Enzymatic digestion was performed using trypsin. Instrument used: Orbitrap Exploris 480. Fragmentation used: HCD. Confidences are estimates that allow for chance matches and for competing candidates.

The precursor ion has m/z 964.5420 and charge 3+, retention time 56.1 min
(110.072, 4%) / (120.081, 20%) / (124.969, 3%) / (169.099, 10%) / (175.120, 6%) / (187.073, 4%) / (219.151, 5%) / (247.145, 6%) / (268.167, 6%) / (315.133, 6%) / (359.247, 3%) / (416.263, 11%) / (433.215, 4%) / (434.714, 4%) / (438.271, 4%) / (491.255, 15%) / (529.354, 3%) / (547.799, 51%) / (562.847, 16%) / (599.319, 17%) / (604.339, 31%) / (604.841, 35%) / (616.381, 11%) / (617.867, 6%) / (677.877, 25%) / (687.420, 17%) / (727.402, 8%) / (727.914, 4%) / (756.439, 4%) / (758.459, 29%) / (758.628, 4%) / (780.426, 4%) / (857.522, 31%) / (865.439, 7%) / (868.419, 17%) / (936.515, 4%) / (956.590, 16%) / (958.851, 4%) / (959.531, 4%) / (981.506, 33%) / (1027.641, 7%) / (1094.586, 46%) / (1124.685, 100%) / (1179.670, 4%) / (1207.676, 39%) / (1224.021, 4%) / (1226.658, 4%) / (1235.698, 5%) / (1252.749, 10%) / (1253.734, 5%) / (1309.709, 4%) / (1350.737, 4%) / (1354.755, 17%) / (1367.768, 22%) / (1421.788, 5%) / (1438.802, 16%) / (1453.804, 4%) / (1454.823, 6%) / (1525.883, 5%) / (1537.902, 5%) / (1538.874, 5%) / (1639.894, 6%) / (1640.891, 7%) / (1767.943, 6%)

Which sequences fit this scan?
RLEAEPGDLLLFVADQPAVVAASLGALR
Confidence in the match: 0.99
Could also be: n/a

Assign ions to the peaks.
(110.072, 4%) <?> / (120.081, 20%) <Imm-F> / (124.969, 3%) <?> / (169.099, 10%) <PA internal> / (175.120, 6%) <y1> / (187.073, 4%) <AD internal> / (219.151, 5%) <FV-CO internal> / (247.145, 6%) <FV internal> / (268.167, 6%) <PAV internal> / (315.133, 6%) <ADQ internal> / (359.247, 3%) <y3> / (416.263, 11%) <y4> / (433.215, 4%) <?> / (434.714, 4%) <b8++> / (438.271, 4%) <PAVVA internal> / (491.255, 15%) <b9++> / (529.354, 3%) <y5> / (547.799, 51%) <b10++> / (562.847, 16%) <y12++> / (599.319, 17%) <b5> / (604.339, 31%) <b11++> / (604.841, 35%) <b11++ isotope> / (616.381, 11%) <y6> / (617.867, 6%) <y13-H2O++> / (677.877, 25%) <b12++> / (687.420, 17%) <y7> / (727.402, 8%) <b13++> / (727.914, 4%) <?> / (756.439, 4%) <?> / (758.459, 29%) <y8> / (758.628, 4%) <?> / (780.426, 4%) <?> / (857.522, 31%) <y9> / (865.439, 7%) <?> / (868.419, 17%) <b8> / (936.515, 4%) <?> / (956.590, 16%) <y10> / (958.851, 4%) <p-NH3+++> / (959.531, 4%) <?> / (981.506, 33%) <b9> / (1027.641, 7%) <y11> / (1094.586, 46%) <b10> / (1124.685, 100%) <y12> / (1179.670, 4%) <?> / (1207.676, 39%) <b11> / (1224.021, 4%) <?> / (1226.658, 4%) <?> / (1235.698, 5%) <y13-NH3> / (1252.749, 10%) <y13> / (1253.734, 5%) <?> / (1309.709, 4%) <?> / (1350.737, 4%) <y14-NH3> / (1354.755, 17%) <b12> / (1367.768, 22%) <y14> / (1421.788, 5%) <y15-NH3> / (1438.802, 16%) <y15> / (1453.804, 4%) <b13> / (1454.823, 6%) <?> / (1525.883, 5%) <?> / (1537.902, 5%) <y16> / (1538.874, 5%) <?> / (1639.894, 6%) <b15> / (1640.891, 7%) <b15 isotope> / (1767.943, 6%) <b16>